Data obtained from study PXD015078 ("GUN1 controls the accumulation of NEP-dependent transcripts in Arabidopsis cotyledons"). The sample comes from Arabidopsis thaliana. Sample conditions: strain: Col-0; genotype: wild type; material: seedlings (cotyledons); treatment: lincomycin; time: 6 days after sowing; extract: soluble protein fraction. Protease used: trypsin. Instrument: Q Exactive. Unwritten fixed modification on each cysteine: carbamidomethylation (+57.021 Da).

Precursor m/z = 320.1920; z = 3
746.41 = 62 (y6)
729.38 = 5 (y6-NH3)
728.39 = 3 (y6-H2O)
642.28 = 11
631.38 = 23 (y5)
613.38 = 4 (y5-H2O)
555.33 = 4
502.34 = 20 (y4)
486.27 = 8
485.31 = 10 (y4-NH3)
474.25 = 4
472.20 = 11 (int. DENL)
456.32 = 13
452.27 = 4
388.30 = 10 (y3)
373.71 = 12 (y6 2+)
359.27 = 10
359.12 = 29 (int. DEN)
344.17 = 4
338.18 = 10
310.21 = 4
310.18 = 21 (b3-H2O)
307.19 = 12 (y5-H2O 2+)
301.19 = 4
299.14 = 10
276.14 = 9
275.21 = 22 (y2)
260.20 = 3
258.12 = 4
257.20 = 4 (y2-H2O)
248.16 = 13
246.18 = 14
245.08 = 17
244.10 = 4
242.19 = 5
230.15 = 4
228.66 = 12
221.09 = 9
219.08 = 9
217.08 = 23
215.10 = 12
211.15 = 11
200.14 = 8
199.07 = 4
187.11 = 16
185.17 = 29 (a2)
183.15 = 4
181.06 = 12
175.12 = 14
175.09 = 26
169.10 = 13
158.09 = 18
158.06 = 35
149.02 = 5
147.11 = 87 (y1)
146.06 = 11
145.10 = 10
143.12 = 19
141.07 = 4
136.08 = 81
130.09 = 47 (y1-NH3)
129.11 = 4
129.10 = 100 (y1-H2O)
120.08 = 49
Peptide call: IVDENLKK [0.99]
Modifications: none; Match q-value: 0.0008; Protein: Histidine--tRNA ligase, cytoplasmic (At3g02760, F4IYF8); Organism: Arabidopsis thaliana